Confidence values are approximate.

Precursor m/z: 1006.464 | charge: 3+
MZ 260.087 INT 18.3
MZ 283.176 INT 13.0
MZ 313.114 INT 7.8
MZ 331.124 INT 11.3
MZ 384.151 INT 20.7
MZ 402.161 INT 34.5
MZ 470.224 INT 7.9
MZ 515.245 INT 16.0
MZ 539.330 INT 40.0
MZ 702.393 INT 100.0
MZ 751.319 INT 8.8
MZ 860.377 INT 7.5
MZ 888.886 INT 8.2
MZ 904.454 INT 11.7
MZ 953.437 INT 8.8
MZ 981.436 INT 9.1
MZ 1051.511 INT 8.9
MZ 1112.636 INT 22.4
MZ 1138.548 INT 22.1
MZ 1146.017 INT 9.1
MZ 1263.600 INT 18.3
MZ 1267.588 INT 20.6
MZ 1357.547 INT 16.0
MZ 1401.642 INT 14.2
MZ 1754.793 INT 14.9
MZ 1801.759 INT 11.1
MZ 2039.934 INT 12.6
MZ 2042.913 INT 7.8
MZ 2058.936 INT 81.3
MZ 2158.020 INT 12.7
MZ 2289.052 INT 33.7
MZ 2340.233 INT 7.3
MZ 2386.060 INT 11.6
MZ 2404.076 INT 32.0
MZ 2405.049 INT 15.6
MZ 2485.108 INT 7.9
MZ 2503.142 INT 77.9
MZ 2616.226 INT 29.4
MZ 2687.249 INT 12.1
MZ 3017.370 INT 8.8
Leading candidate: no peptide assigned

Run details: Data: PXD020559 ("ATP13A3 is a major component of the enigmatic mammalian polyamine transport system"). Sample: Cricetulus griseus. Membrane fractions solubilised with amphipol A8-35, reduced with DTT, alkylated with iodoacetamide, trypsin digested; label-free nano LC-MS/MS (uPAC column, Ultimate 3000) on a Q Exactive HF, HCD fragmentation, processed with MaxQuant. Sample details: strain: CHO cells; material: cells; extract: membrane fraction. Digestion protease: trypsin. The spectra were recorded on Q Exactive HF. Where isotope peaks gave a fragment's charge, it was converted to its singly charged m/z.